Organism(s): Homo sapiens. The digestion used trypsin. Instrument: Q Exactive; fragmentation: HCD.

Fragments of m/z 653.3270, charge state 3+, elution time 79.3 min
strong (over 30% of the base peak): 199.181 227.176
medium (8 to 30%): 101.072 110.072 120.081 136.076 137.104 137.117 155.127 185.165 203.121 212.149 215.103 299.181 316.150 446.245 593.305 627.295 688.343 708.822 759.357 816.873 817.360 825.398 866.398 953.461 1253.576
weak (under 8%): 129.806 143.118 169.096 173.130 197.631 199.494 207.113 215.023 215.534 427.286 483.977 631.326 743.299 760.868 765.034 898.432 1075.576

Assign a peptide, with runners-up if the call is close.
#1 IIVDTYGGWGAHGGGAFSGK(+8.01), near certain, 99%

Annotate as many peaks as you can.
110.072 imm. H; 120.081 imm. F; 136.076 imm. Y; 137.117 y1-H2O+; 155.127 y1+; 199.181 a2+; 212.149 y2+; 215.103 VD internal; 227.176 b2+; 299.181 y3+; 316.150 VDT internal; 446.245 y4+; 627.295 y14++; 631.326 y7+; 688.343 y8+; 708.822 y15++; 759.357 y16++; 816.873 y17++; 825.398 y9+; 866.398 y18++; 953.461 y11+; 1253.576 y14+

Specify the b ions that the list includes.
b2.

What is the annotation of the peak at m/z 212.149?
m/z 212.149, ion y2+, the last 2 residues (GK), charge 1+.

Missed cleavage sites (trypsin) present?
No missed sites.

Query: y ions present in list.
y1, y2, y3, y4, y7, y8, y9, y11, y14, y15, y16, y17 and y18.